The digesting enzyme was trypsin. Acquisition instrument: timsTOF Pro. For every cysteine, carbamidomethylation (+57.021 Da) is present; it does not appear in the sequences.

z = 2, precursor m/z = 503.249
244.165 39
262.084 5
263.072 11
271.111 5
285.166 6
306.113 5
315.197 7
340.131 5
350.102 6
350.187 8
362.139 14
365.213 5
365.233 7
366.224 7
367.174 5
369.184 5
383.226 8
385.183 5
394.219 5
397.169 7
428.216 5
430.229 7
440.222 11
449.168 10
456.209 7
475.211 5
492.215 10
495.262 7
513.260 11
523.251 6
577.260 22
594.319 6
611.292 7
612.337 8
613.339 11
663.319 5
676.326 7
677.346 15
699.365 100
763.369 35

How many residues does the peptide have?
A total of 9 residues.

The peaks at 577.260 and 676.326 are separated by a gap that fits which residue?
Observed difference: 99.066. Matching residue: valine (V). Residue mass: 99.068.

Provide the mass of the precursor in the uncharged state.
Using (m/z − 1.00728) × 2, the mass is 1004.483 Da.

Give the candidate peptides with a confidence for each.
- ELSVM(+15.99)DAPK (0.99)

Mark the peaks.
y2 (244.165) | y3 (315.197) | int. VM(+15.99)D (362.139) | y4 (430.229) | int. SVM(+15.99)D (449.168) | y5-64 (513.260) | y5 (577.260) | y6 (676.326) | y7-64 (699.365) | y7 (763.369)

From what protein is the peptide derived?
Zona pellucida sperm-binding protein 4-like (LOC118492916, A0A8D0CNQ3, Sander lucioperca), residues 136 to 144.